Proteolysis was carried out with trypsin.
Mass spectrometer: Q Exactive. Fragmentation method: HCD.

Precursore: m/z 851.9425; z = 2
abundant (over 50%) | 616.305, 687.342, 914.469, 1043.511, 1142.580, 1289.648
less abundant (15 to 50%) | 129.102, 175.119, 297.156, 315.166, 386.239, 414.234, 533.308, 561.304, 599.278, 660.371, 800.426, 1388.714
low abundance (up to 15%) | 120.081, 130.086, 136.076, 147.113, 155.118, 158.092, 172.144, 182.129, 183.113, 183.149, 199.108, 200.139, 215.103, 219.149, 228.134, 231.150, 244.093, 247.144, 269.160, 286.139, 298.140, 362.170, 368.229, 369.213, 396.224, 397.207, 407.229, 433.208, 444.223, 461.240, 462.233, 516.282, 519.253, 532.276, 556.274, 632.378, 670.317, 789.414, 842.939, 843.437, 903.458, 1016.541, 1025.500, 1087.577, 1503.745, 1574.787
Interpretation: KADVFVENIAPGSAER
Probability: 0.99
Mods: none
Elemental formula: C74H119N21O25
Calculated monoisotopic mass: 1701.8686 Da
Precursor error: +1.1 ppm
Explained intensity: 88%
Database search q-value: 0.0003
Measured neutral mass: 1701.870 Da
Order taken from the database: S13-E15
Fragment assignments: y1 at 175.12; y4 at 462.23; y5 at 519.25; y6 at 616.31; y7 at 687.34; y8 at 800.43; y9 at 914.47; y10 at 1043.51; y11 at 1142.58; y12 at 1289.65; y13 at 1388.71; y14 at 1503.75; y15 at 1574.79; b2 at 200.14; b3 at 315.17; b4 at 414.23; b5 at 561.30; b6 at 660.37; b7 at 789.41; b8 at 903.46; b9 at 1016.54; b10 at 1087.58; y1-NH3 at 158.09; y4-H2O at 444.22; y6-NH3 at 599.28; y7-NH3 at 670.32; y10-H2O at 1025.50; b2-H2O at 182.13; b2-NH3 at 183.11; b3-H2O at 297.16; b3-NH3 at 298.14; b4-H2O at 396.22; b4-NH3 at 397.21; a2 at 172.14; a4 at 386.24; a5 at 533.31; a6 at 632.38; precursor-H2O++ at 842.94; internal DV at 215.10; internal VF-CO at 219.15; internal NI at 228.13; internal EN at 244.09; internal VF at 247.14; internal ADV at 286.14; internal DVF at 362.17; internal ADVF at 433.21; internal DVFV at 461.24; F immonium at 120.08; precursor-H2O++ M+1 at 843.44